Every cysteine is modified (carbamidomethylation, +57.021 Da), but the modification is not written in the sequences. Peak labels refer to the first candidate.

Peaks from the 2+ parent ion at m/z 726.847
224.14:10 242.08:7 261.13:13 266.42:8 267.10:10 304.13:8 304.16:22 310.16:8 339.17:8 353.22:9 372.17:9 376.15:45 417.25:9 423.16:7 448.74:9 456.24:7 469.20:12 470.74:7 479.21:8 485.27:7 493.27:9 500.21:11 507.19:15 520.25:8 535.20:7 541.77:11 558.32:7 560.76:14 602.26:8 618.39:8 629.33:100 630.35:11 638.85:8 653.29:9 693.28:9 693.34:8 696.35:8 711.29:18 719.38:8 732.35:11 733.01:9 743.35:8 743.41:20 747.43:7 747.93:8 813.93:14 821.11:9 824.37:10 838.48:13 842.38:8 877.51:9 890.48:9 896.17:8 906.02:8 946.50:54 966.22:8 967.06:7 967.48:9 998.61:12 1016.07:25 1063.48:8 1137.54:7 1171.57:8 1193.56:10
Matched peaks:
y2 +ER: 304.16
y3 +I: 417.25
y5 +PD: 629.33
y8 +GFI: 946.50
b2 +M[+15.9949]L: 261.13
b3 +D: 376.15
b4 +M: 507.19
b6 +GF: 711.29
b7 +I: 824.37
b6-H2O: 693.28
Candidates, best first:
1. M[+15.9949]LDMGFIPDIER | 0.99
Elemental formula: C63H101N15O20S2 | Monoisotopic mass: 1451.6789 Da | Share of listed intensity explained: 37% | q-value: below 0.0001 | Protein: DEAD-box ATP-dependent RNA helicase RhpA (rhlB, A0A0H3C8I9) | Order taken from the database: M1-L2, G5-F6, P8-D9, E11-R12

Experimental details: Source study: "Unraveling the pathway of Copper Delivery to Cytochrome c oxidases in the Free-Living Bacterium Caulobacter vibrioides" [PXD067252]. Sample: Caulobacter vibrioides NA1000. The study examines how Caulobacter vibrioides delivers copper to its aa3-type and cbb3-type cytochrome c oxidases, including the roles of the FixI ATPase, the PccA chaperone, CtaG and the outer membrane receptor TccA. Label-free proteomics compared whole-cell proteomes of wild type and Cu-trafficking or oxidase mutants, and of cells grown aerobically or microaerobically in PYE medium. Recorded for this sample: strain: NA1000; material: whole cells. Proteolytic enzyme: trypsin. The peptides were measured on timsTOF Pro.